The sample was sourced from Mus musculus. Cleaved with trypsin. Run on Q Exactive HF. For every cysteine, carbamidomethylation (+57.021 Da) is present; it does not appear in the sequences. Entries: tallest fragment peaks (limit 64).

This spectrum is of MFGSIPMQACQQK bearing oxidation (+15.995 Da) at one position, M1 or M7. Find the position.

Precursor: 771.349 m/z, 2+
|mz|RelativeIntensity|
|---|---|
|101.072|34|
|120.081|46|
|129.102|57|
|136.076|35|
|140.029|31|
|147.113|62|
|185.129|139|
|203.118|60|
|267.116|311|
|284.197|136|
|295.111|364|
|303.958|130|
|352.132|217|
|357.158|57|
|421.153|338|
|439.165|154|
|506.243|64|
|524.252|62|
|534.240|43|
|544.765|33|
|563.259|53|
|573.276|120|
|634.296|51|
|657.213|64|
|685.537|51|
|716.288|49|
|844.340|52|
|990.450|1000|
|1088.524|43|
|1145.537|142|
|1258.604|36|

Modification at M1 explains b2 at 295.111, b3 at 352.132 and y8 at 990.450; modification at M7 does not. The modification is assigned to M1: M(ox)FGSIPMQACQQK.

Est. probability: 99%
Peaks accounted for:
ion	m/z
y1 +K	147.113
y4 +CQQ	563.259
y5 +A	634.296
y8 +PMQ	990.450
b2 +M(ox)F	295.111
b3 +G	352.132
b4 +S	439.165
y1-H2O	129.102
b4-H2O	421.153
b5-H2O	534.240
a2	267.116
internal PMQ	357.158
internal PMQACQ	716.288
Imm-Q	101.072
Imm-F	120.081